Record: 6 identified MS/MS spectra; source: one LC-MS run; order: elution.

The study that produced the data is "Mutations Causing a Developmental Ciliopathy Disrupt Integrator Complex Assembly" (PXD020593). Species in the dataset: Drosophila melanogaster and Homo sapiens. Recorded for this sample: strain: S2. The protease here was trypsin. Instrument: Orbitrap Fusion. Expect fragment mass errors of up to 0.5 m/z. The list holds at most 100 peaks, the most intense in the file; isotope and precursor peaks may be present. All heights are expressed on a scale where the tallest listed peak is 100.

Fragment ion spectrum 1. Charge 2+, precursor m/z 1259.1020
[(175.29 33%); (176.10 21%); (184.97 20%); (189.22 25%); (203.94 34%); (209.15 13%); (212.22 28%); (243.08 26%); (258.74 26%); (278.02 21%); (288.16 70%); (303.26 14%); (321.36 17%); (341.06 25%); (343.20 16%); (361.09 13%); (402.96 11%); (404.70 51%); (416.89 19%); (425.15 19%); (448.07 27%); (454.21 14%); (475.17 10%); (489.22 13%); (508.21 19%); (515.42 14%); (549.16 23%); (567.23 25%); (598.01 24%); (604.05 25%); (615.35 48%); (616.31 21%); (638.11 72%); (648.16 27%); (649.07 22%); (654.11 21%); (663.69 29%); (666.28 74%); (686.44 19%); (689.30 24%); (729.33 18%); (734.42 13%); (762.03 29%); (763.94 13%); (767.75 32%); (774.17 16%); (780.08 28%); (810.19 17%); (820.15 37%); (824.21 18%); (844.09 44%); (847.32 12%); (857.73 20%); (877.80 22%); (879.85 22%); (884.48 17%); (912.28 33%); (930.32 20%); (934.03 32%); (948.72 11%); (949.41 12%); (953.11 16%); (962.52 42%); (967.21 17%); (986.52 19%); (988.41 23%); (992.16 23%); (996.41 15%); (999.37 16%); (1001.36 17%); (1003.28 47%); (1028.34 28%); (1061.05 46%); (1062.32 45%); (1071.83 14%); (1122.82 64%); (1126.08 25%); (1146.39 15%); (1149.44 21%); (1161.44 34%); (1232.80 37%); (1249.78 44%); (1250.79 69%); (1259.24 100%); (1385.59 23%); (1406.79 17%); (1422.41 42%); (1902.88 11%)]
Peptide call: ESHVNVNVTPTSHEAANDTPEIR
Confidence in the match: 90%
Fragment matches: y1 = 175.29 | y2 = 288.16 | y5 = 615.35 | y9 = 986.52 | y15++ = 820.15 | b5 = 567.23 | b6 = 666.28 | b18 = 1902.88 | b5-H2O = 549.16 | b9-H2O = 962.52 | b13-NH3 = 1385.59 | a4 = 425.15 | precursor-H2O++ = 1249.78 | y5 isotope = 616.31

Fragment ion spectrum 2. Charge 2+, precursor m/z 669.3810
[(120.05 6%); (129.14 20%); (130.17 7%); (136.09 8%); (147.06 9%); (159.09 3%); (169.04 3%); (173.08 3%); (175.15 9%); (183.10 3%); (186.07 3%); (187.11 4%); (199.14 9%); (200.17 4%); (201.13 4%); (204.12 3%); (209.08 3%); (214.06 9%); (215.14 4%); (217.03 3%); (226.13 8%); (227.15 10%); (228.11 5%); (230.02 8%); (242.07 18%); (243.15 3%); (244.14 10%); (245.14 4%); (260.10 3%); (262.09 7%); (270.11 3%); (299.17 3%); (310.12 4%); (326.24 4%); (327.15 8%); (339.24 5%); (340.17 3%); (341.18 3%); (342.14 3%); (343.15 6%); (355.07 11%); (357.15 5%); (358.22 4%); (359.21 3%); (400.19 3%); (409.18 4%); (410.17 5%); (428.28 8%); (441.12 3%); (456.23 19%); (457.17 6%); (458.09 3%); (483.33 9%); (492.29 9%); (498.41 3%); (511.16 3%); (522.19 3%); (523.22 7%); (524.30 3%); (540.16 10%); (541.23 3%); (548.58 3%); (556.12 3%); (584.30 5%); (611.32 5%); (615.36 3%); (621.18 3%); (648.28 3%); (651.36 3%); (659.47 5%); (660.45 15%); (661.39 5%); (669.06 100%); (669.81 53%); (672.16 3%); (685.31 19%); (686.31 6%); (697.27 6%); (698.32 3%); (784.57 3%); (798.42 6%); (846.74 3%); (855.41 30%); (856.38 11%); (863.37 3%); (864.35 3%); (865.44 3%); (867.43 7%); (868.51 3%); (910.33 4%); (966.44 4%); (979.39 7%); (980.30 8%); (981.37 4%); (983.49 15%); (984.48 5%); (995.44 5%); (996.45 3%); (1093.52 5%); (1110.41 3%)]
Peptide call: EPKKSKPAEPAR
Confidence in the match: 99%
Fragment matches: y1 = 175.15 | y3 = 343.15 | y8 = 855.41 | y9 = 983.49 | b2 = 227.15 | b3 = 355.07 | b4 = 483.33 | b9 = 995.44 | b2-H2O = 209.08 | a2 = 199.14 | a3 = 327.15 | precursor-H2O++ = 660.45 | y8 isotope = 856.38 | y9 isotope = 984.48 | b9 isotope = 996.45

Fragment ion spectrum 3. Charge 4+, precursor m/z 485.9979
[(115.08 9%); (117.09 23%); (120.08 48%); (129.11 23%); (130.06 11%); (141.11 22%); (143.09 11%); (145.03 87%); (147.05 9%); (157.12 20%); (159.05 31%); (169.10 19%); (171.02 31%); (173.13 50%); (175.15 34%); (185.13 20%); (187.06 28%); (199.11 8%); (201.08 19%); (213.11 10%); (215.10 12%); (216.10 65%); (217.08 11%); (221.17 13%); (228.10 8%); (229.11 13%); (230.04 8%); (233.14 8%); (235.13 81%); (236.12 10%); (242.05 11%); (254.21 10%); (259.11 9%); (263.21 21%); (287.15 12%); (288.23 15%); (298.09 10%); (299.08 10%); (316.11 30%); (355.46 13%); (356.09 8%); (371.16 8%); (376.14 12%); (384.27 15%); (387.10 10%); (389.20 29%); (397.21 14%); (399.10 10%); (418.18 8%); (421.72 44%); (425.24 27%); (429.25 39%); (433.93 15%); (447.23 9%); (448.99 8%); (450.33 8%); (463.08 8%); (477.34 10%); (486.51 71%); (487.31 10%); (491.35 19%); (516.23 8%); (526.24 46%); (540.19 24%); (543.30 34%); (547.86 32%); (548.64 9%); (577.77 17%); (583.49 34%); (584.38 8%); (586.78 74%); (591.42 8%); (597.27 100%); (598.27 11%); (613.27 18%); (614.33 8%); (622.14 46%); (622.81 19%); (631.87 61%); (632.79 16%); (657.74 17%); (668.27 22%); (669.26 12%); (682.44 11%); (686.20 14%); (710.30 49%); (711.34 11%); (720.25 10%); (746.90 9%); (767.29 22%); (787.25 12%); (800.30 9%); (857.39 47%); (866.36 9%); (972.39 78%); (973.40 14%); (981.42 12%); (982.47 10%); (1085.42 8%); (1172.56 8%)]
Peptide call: DFGEETPALDVVKDHLR
Confidence in the match: 99%
Fragment matches: y1 = 175.15 | y2 = 288.23 | y3 = 425.24 | y4 = 540.19 | y5 = 668.27 | y6 = 767.29 | y7 = 866.36 | y7++ = 433.93 | y8 = 981.42 | y8++ = 491.35 | y9++ = 547.86 | y10++ = 583.49 | y11++ = 631.87 | y11+++ = 421.72 | y12++ = 682.44 | y13++ = 746.90 | b2 = 263.21 | b4 = 448.99 | y1-H2O = 157.12 | a2 = 235.13 | F immonium = 120.08 | y5 isotope = 669.26

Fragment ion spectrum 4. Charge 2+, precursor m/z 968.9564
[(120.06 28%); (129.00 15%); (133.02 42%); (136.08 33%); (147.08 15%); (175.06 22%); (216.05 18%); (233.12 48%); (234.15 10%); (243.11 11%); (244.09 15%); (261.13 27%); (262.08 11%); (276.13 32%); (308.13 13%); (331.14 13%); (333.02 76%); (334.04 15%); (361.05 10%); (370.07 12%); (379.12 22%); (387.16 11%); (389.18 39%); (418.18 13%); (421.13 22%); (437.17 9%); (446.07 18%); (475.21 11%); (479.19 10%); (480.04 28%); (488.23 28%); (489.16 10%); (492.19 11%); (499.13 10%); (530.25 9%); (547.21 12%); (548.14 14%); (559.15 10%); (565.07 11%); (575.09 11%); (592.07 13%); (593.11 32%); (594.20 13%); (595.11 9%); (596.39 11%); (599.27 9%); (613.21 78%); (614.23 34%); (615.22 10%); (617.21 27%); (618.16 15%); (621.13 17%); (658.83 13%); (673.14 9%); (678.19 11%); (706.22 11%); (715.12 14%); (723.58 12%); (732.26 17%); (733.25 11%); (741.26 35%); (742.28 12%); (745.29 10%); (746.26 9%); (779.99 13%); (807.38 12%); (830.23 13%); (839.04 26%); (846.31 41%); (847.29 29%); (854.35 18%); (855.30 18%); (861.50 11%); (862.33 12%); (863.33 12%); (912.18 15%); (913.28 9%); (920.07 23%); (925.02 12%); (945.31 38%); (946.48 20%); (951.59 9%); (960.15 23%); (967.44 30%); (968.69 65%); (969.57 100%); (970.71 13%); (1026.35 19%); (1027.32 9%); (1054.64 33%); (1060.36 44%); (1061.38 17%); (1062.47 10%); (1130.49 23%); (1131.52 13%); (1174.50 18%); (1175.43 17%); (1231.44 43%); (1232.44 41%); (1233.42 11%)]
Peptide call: IFC(+57.02)GDLGNDVNDEVLTR
Confidence in the match: 99%
Fragment matches: y1 = 175.06 | y2 = 276.13 | y3 = 389.18 | y4 = 488.23 | y5 = 617.21 | y6 = 732.26 | y7 = 846.31 | y8 = 945.31 | y9 = 1060.36 | y10 = 1174.50 | y11 = 1231.44 | y15++ = 839.04 | b2 = 261.13 | b3 = 421.13 | b5 = 593.11 | b6 = 706.22 | y5-H2O = 599.27 | b2-H2O = 243.11 | b5-H2O = 575.09 | b7-H2O = 745.29 | a2 = 233.12 | a5 = 565.07 | a6 = 678.19 | F immonium = 120.06 | y4 isotope = 489.16 | b5 isotope = 594.20 | y7 isotope = 847.29 | y8 isotope = 946.48 | y9 isotope = 1061.38 | y11 isotope = 1232.44

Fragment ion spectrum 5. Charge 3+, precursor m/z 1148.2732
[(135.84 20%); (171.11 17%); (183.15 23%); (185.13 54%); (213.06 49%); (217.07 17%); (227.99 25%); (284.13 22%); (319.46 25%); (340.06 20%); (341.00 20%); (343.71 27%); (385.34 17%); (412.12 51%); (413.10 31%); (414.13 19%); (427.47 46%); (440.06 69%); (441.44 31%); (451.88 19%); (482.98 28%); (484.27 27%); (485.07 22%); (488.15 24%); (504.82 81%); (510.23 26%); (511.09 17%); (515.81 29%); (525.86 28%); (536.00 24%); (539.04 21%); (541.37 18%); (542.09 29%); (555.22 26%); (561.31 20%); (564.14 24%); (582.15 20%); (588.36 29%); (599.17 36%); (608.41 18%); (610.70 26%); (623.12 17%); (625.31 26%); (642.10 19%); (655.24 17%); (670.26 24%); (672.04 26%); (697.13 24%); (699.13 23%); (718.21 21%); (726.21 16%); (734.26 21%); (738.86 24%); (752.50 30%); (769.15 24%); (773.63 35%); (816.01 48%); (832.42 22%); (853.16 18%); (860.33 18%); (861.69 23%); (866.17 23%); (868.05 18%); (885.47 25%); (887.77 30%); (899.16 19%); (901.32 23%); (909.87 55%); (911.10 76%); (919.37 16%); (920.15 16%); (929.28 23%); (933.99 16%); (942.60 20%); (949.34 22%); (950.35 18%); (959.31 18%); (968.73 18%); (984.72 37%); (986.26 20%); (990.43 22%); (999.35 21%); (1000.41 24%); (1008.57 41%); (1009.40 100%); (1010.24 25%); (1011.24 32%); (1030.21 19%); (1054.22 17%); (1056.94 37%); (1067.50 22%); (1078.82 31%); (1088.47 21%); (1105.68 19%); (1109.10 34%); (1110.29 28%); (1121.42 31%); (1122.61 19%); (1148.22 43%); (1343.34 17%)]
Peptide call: LVAGVQEWDPLTDTVPIDSWVLPWHAILGSK
Confidence in the match: 99%
Fragment matches: y6 = 588.36 | y8 = 911.10 | y9 = 1008.57 | y9++ = 504.82 | y10 = 1121.42 | y10++ = 561.31 | y16++ = 909.87 | y19++ = 1067.50 | y22+++ = 816.01 | b2 = 213.06 | b3 = 284.13 | b5 = 440.06 | b7 = 697.13 | a2 = 185.13 | y15++ or b16++ = 861.69 | y17++ or y25+++ = 959.31 | y10 isotope = 1122.61

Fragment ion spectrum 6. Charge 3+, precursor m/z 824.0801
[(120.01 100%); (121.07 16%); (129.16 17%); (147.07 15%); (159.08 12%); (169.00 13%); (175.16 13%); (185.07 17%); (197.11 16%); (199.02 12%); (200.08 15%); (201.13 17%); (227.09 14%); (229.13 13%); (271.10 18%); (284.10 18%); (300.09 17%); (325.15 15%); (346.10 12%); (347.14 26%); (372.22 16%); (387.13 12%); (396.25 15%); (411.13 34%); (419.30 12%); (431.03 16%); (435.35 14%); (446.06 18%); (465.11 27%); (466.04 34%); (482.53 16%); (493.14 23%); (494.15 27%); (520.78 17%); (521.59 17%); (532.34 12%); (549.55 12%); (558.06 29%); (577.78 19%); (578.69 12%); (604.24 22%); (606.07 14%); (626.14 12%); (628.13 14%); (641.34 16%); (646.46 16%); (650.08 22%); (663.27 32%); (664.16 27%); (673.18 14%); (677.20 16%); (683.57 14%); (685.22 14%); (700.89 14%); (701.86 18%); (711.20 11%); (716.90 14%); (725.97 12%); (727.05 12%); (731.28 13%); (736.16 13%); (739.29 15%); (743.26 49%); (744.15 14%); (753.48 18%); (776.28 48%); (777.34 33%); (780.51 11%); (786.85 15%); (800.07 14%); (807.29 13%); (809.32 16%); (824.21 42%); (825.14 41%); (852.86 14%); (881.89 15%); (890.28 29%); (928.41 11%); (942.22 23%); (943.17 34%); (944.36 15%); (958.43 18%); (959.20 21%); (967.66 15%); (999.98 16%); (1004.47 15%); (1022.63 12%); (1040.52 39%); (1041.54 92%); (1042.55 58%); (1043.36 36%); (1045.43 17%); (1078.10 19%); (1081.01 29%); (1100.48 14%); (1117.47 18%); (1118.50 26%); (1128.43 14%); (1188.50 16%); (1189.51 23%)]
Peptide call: (-17.03)-QGGGQM(+15.99)NAQAINLANNLLNNLFR
Confidence in the match: 99%
Fragment matches: y1 = 175.16 | y3 = 435.35 | y5 = 663.27 | y6 = 776.28 | y9 = 1117.47 | y10 = 1188.50 | b2 = 169.00 | b5 = 411.13 | b6 = 558.06 | b8 = 743.26 | b10 = 942.22 | b14++ = 677.20 | F immonium = 120.01 | b8 isotope = 744.15